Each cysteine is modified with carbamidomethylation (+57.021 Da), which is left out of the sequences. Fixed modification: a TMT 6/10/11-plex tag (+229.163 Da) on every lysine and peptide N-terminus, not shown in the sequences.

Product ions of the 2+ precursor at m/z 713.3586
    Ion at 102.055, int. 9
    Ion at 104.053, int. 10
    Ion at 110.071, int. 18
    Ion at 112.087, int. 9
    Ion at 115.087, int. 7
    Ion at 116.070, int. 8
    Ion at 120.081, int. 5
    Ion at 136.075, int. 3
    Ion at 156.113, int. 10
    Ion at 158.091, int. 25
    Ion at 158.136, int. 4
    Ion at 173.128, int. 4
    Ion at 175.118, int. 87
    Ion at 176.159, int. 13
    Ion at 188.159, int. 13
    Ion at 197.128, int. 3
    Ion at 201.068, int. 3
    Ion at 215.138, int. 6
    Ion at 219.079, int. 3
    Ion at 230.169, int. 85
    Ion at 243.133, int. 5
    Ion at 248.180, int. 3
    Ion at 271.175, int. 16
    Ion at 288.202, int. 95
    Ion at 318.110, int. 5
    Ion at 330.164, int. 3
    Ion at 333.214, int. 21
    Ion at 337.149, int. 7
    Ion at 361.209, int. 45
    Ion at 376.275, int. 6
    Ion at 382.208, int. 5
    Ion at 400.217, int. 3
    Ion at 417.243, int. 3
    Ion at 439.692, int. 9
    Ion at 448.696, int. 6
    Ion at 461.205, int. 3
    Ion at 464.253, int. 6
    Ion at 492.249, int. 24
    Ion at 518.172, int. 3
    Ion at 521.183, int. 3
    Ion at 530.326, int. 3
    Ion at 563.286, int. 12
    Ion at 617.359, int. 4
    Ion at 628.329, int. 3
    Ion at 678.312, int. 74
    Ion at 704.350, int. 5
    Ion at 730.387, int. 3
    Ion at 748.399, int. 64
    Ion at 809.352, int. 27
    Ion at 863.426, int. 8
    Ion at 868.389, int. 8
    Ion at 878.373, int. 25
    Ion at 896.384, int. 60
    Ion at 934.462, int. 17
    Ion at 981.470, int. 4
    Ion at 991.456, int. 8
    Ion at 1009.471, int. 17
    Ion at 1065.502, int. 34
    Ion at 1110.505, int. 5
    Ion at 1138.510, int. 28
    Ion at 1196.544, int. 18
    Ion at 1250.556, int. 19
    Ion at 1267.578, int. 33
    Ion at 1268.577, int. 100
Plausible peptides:
#1 MMADMSIELR [99%]
Chemical formula: C56[13C]4H105N14[15N]O18S3
Theoretical neutral mass: 1424.7029 Da
Mass error: -0.2 ppm
Share of listed intensity explained: 74%
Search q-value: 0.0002
Protein match: Dehydrogenase/reductase SDR family member 1 (NEMVEDRAFT_v1g172704, A7SP30)
Protein positions: 176-185
Organism: Nematostella vectensis
Stretches of unproven order: none
Identified fragments: 102.055 is imm(E), 104.053 is imm(M), 112.087 is imm(R-NH3), 158.091 is y1-NH3, 175.118 is y1, 201.068 is int MS-H2O, 215.138 is int IE-CO, 219.079 is int MS, 230.169 is whole tag, 243.133 is int IE, 271.175 is y2-NH3, 288.202 is y2, 318.110 is int MAD, 330.164 is int SIE, 333.214 is a1, 361.209 is b1, 400.217 is y3-NH3, 417.243 is y3, 461.205 is int MSIE, 464.253 is a2, 492.249 is b2, 530.326 is y4, 563.286 is b3, 617.359 is y5, 678.312 is b4, 704.350 is p-H2O++, 730.387 is y6-H2O, 748.399 is y6, 809.352 is b5, 863.426 is y7, 868.389 is a6, 878.373 is b6-H2O, 896.384 is b6, 934.462 is y8, 981.470 is a7, 991.456 is b7-H2O, 1009.471 is b7, 1065.502 is y9, 1138.510 is b8

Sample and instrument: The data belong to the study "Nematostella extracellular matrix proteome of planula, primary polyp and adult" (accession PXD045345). Sample organism: Nematostella vectensis. Sample conditions: material: decellularized mesoglea (extracellular matrix). Proteolytic enzyme: trypsin. Mass spectrometer: Q Exactive.